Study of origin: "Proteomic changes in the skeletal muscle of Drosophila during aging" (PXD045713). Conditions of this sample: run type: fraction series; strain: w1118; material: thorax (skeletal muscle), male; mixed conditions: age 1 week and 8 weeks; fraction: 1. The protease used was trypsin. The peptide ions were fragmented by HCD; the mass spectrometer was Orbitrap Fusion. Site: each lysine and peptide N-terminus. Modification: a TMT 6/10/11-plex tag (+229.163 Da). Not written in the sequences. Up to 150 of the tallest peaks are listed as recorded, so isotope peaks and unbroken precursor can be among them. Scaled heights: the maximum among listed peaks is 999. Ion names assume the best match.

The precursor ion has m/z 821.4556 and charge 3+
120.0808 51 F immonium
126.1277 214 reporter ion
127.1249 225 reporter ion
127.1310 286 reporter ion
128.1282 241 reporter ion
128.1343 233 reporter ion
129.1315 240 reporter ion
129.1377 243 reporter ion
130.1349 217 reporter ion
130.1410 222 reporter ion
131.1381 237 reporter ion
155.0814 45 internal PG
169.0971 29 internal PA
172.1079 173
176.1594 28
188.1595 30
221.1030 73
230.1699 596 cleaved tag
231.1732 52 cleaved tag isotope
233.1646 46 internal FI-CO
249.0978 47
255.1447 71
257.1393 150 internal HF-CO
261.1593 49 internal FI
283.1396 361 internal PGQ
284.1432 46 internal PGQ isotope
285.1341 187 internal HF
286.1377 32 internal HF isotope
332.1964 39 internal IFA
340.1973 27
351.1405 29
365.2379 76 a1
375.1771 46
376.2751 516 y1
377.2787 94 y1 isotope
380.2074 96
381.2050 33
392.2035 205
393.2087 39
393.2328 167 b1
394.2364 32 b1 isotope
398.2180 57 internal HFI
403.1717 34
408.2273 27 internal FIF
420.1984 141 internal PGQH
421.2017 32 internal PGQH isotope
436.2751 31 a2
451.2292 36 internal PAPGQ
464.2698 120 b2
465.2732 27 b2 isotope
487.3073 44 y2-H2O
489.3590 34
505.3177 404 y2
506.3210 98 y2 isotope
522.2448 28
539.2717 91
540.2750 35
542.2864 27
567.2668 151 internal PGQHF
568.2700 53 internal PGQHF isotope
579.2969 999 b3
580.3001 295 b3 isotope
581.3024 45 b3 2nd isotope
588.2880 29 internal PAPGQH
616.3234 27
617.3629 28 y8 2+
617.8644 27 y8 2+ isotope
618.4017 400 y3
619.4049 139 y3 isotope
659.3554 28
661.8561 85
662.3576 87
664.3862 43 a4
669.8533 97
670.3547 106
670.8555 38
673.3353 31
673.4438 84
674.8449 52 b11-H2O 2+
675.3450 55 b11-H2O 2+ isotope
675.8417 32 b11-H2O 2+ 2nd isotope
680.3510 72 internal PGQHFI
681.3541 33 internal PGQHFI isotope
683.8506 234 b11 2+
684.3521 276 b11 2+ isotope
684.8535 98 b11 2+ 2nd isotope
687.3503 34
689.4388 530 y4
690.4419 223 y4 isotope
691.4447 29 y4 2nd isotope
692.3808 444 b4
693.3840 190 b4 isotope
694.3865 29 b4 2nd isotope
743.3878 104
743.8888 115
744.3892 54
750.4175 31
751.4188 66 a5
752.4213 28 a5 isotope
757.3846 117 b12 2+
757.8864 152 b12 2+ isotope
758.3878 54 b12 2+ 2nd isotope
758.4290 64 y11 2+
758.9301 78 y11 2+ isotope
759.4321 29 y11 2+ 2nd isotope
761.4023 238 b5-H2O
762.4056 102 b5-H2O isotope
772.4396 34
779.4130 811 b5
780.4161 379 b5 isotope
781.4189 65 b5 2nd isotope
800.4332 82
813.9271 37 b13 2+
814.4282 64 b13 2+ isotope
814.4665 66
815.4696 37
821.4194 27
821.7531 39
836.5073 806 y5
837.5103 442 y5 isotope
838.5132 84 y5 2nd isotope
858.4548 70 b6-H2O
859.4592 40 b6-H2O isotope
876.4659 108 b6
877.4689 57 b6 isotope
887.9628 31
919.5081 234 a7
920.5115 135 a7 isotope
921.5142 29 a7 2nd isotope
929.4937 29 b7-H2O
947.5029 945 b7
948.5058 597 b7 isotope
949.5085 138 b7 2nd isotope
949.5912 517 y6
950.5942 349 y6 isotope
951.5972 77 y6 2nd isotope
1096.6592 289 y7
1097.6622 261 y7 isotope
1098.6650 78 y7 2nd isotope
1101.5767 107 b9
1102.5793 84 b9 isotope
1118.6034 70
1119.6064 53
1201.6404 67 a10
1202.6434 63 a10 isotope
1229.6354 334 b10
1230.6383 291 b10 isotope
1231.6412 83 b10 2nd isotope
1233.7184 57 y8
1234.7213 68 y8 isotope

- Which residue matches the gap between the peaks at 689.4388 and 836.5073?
  Subtraction gives 147.0685, which matches the residue mass of phenylalanine (F) (147.0684).

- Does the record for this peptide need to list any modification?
  No, nothing to report.

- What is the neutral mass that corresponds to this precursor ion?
  In daltons, 2461.345, from (m/z − 1.00728) × 3.

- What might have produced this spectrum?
  YADISPAPGQHFIFALEK
Match confidence: very high

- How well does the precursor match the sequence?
  The error is +1.6 ppm, given a calculated m/z of 821.4543.

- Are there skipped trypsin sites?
  It has none.